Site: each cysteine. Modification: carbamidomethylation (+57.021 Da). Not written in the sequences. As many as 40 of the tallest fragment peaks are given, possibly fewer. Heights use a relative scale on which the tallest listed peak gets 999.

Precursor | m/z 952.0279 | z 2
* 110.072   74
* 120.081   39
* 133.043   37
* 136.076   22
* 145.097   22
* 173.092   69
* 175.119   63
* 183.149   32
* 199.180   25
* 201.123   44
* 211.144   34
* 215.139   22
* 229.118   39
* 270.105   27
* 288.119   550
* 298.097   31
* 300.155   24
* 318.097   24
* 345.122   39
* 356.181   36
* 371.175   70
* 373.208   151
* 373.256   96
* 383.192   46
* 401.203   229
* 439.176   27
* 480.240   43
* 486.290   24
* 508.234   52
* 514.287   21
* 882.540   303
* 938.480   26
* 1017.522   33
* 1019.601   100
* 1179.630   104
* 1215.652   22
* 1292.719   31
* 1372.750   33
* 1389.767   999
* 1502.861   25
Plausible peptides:
* TADLIPLCHPLALDVVR (99%)
Elemental formula: C85H143N23O24S; Monoisotopic mass: 1902.0397 Da; Precursor mass error: +0.8 ppm; Share of listed intensity explained: 90%; Backbone bonds with an ion: 10 of 16; From protein: Cyclic pyranopterin monophosphate synthase-like (LOC126912955, A0A9R0F742); Organism: Spodoptera frugiperda; Observed mass: 1902.041 Da; Order taken from the database: T1-A2, P10-D14
Annotated peaks:
175.119	y(1)
373.256	y(3)
882.540	y(8)
1019.601	y(9)
1179.630	y(10)
1292.719	y(11)
1389.767	y(12)
1502.861	y(13)
173.092	b(2)
288.119	b(3)
401.203	b(4)
514.287	b(5)
1372.750	y(12)-NH3
383.192	b(4)-H2O
145.097	a(2)
373.208	a(4)
486.290	a(5)
183.149	internal-IP-CO
201.123	internal-DL-CO
211.144	internal-IP
229.118	internal-DL
298.097	internal-CH
300.155	internal-ADL
371.175	internal-PLC
508.234	internal-PLCH
110.072	imm(H)
133.043	imm(C(cam))

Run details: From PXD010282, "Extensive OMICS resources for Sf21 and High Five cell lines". Species in the dataset: Spodoptera frugiperda and Trichoplusia ni. Sample details: strain: Sf21; material: cells; extract: tryptic peptides, high pH reversed-phase prefractionated; method: MaxQuant Andromeda peak list, HCD FTMS. Protein cleavage by trypsin. The software merged each recognised isotope cluster into one peak at charge 1.